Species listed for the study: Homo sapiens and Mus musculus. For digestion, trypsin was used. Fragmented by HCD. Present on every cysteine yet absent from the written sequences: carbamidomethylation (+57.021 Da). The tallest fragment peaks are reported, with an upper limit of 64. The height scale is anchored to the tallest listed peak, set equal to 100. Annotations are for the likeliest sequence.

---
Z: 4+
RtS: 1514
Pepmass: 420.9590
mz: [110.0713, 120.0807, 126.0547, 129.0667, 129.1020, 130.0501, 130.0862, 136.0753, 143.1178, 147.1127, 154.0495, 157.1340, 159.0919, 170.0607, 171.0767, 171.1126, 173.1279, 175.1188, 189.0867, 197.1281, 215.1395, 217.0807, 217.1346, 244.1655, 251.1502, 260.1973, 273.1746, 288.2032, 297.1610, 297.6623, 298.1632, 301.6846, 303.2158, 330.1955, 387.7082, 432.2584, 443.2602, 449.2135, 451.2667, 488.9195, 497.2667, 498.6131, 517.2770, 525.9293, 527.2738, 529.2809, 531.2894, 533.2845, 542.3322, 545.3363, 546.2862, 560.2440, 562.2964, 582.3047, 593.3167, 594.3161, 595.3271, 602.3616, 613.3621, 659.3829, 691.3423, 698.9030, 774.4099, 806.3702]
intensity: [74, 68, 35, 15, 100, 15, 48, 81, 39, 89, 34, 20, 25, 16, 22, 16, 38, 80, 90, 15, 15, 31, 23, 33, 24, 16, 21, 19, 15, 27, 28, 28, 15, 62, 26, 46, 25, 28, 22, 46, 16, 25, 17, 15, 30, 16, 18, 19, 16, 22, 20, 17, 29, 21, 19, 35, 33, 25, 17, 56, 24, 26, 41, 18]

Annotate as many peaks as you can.
m/z 129.10: y1-H2O
m/z 130.09: y1-NH3
m/z 136.08: immonium Y
m/z 147.11: y1
m/z 189.09: a2
m/z 217.08: b2
m/z 273.17: y4++
m/z 301.68: y5++
m/z 303.22: y2
m/z 330.20: y6++
m/z 387.71: y7++
m/z 432.26: y3
m/z 449.21: int EYR
m/z 488.92: y12+++
m/z 545.34: y4
m/z 562.30: int YREL
m/z 602.36: y5
m/z 659.38: y6
m/z 774.41: y7

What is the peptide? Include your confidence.
#1 SEYRELEDGGLERK (secure)

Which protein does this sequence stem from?
Epoxide hydrolase 1 (Ephx1, Q9D379, Mus musculus), residues 335 to 348.

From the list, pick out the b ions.
b2.

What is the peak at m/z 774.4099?
What appears at m/z 774.4099 is y7, namely the last 7 residues (DGGLERK), charge 1+.